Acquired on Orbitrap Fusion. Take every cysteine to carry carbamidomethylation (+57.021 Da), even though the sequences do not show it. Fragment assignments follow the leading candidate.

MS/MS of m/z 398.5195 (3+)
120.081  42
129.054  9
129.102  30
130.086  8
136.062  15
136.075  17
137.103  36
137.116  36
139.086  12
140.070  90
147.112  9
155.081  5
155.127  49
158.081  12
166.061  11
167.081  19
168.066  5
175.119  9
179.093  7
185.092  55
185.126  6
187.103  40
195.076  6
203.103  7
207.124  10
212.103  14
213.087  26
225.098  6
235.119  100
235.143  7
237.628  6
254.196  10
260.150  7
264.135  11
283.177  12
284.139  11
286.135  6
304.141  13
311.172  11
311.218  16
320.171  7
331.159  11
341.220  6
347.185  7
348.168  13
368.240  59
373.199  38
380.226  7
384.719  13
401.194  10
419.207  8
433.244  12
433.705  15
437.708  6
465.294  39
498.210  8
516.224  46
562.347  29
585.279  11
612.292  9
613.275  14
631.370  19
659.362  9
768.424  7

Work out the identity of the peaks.
m/z 155.127: y1 +K(+8)
m/z 254.196: y2 +V
m/z 311.218: y3 +G
m/z 368.240: y4 +G
m/z 465.294: y5 +P
m/z 562.347: y6 +P
m/z 433.705: y8++ +HS(ph)
m/z 137.116: y1-H2O
m/z 631.370: y7-H3PO4
m/z 768.424: y8-H3PO4
m/z 384.719: y8-H3PO4++
m/z 433.244: y9-H3PO4++
m/z 213.087: b2-H2O
m/z 203.103: a2
m/z 212.103: internal PGG
m/z 311.172: internal PGGV

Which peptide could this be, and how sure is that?
- ETPHS(ph)PPGGVK(+8) [99%]